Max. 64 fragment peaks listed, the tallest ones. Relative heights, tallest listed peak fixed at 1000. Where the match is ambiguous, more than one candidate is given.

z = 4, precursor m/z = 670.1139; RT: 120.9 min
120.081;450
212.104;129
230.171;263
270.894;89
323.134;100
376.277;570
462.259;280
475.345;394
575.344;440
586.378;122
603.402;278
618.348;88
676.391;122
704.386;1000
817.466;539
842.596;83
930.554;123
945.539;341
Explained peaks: 376.277 = y1 | 475.345 = y2 | 603.402 = y3 | 945.539 = y6 | 462.259 = b2 | 575.344 = b3 | 704.386 = b4 | 817.466 = b5 | 930.554 = b6 | 586.378 = y3-NH3 | 676.391 = a4 | 212.104 = PN internal | 120.081 = imm F | 230.171 = cleaved tag
Best hit: [TMT6plex]-TMLELLNQLDGFQPNMQVK[TMT6plex]
P(correct): 0.99
Precursor mass error: -4.5 ppm
Bonds covered: 9 of 18
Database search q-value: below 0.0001
Organism: Danio rerio
Precursor neutral mass: 2676.426 Da

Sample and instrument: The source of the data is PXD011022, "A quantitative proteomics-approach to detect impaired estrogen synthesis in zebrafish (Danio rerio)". The sample analysed here came from Danio rerio. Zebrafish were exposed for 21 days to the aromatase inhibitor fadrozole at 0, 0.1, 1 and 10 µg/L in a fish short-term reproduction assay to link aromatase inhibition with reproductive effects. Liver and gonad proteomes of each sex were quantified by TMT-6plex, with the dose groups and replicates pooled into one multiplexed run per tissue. Sample details: material: testis; time: 21 days exposure. Digest: trypsin. The instrument was Q Exactive.